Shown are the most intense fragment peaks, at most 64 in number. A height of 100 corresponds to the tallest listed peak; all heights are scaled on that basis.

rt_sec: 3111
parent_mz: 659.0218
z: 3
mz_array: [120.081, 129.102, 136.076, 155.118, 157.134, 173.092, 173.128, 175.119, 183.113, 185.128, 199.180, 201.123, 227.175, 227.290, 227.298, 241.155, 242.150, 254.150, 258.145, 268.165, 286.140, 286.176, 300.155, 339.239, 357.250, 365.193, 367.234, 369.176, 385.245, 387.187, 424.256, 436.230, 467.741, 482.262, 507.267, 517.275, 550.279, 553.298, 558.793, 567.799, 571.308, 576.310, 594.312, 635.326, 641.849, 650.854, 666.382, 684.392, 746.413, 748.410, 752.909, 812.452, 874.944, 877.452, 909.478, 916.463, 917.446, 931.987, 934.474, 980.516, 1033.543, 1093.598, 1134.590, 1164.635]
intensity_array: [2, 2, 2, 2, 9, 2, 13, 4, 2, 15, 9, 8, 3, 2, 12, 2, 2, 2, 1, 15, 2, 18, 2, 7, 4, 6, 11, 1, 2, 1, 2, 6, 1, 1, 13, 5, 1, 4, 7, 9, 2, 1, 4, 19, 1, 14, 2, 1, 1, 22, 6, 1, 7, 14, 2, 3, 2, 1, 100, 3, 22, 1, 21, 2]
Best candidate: IIN[Deamidated]EPTAAAIAYGLDRTGK
Match confidence: 90%
Error: +0.7 ppm
Matched intensity: 11%
Cleavages seen: 8 of 18
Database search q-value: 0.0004
What each peak is:
m/z 129.102: y(1)-H2O
m/z 136.076: immonium Y
m/z 199.180: a(2)
m/z 227.175: b(2)
m/z 576.310: y(5)
m/z 746.413: y(7)
m/z 752.909: y(15) 2+
m/z 874.944: y(17) 2+
m/z 877.452: b(17)-H2O 2+
m/z 909.478: y(8)
m/z 980.516: y(9)
m/z 1093.598: y(10)
m/z 1164.635: y(11)

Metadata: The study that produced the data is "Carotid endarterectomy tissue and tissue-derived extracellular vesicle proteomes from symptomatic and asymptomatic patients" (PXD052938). The sample was obtained from Homo sapiens. Digestion: trypsin. Instrument and fragmentation method: Orbitrap Exploris 480, HCD.